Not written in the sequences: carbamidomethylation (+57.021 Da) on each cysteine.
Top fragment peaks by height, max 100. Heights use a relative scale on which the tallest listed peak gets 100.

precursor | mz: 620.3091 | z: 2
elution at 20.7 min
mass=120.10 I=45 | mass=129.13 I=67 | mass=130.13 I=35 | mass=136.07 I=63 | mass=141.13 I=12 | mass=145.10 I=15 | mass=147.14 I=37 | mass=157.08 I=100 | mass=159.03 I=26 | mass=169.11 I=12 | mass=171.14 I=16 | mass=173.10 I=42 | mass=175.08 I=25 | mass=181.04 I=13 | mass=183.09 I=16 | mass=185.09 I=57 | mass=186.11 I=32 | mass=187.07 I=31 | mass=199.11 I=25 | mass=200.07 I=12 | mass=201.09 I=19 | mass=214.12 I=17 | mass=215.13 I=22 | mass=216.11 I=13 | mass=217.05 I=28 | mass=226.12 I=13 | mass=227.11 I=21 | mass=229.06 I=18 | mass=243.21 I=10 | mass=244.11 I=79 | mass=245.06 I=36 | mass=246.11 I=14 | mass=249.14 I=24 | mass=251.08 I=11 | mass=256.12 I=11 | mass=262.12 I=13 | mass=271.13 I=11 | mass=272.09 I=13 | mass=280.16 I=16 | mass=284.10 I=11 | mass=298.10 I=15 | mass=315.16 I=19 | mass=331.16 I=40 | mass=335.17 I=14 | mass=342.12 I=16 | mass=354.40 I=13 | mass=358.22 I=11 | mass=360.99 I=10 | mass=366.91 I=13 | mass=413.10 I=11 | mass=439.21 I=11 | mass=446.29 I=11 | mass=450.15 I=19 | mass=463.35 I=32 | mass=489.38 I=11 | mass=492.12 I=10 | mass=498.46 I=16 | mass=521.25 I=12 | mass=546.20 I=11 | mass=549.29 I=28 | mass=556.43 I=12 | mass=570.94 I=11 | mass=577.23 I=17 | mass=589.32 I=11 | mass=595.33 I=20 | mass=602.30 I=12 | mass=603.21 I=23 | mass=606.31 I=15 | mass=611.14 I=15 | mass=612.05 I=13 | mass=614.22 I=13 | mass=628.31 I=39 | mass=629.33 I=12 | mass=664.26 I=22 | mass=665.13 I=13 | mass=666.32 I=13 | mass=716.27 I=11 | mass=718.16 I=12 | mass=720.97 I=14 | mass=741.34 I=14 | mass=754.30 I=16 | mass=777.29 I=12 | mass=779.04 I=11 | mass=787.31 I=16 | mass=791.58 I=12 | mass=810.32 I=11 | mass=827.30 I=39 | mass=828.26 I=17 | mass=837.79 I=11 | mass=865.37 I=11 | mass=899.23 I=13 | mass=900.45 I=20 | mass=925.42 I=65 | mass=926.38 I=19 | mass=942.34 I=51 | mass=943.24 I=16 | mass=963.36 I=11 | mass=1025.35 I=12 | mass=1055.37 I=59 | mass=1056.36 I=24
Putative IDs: {"AILDYDVDSTK": 0.99}
Theoretical neutral mass: 1238.6030 Da | Explained intensity: 31% | From protein: Hyrax (hyx, Q9VHI1) | Neutral mass: 1238.604 Da
Fragment annotation: 129.13 is y1-H2O, 136.07 is imm Y, 147.14 is y1, 157.08 is a2, 185.09 is b2, 280.16 is b3-H2O, 298.10 is b3, 335.17 is y3, 413.10 is b4, 450.15 is y4, 549.29 is y5, 664.26 is y6, 665.13 is y6 isotope, 810.32 is y7-NH3, 827.30 is y7, 828.26 is y7 isotope, 942.34 is y8, 943.24 is y8 isotope, 1055.37 is y9, 1056.36 is y9 isotope

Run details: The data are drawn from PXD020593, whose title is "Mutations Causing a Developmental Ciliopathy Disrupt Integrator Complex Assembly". Species listed for the study: Drosophila melanogaster and Homo sapiens. Sample conditions: strain: S2. The protein sample was treated with trypsin for digestion. The data come from Orbitrap Fusion. Low-resolution MS/MS; allow 0.5 m/z on fragment masses.